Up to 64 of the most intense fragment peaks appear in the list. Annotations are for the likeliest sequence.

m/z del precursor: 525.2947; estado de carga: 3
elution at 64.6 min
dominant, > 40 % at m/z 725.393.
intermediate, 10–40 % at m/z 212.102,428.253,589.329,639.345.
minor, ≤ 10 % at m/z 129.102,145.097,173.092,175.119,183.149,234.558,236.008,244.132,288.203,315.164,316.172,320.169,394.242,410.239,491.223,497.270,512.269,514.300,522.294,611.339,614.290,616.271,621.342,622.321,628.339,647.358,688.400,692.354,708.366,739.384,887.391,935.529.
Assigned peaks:
175.119 → y1
288.203 → y2
514.300 → y4
628.339 → y5
725.393 → y6
935.529 → y8
173.092 → b2
244.132 → b3
315.164 → b4
428.253 → b5
639.345 → b7
497.270 → y4-17
708.366 → y6-17
410.239 → b5-18
621.342 → b7-18
622.321 → b7-17
145.097 → a2
212.102 → int. PN
Leading candidate: TAAALPNPIPNPEIR
Probability correct: 99%
Other contenders: nothing close
Molecular formula: C70H116N20O21
Precursor error: -0.1 ppm
Bonds covered: 10 of 14
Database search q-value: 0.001
Protein: Aldehyde dehydrogenase X, mitochondrial (Aldh1b1, Q66HF8)
Protein positions: 23-37
Neutral mass: 1572.862 Da
Residues whose order the peaks leave open: T1-A2, P6-N7, P8-I9, P12-E13

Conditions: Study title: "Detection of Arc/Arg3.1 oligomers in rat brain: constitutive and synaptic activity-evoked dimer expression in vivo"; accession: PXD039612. The biological material was derived from Rattus norvegicus. The study asks whether Arc/Arg3.1 forms oligomers in mammalian brain, using in situ crosslinking, Arc immunoprecipitation and SDS-PAGE. Gel bands matching Arc monomer, dimer or oligomer sizes were excised and analysed by LC-MS/MS to confirm Arc in them. Dentate gyrus tissue after LTP induction in rats was compared with contralateral control tissue by immunoblotting. Cleaved with trypsin. Spectra were recorded on Orbitrap Exploris 480 using HCD fragmentation.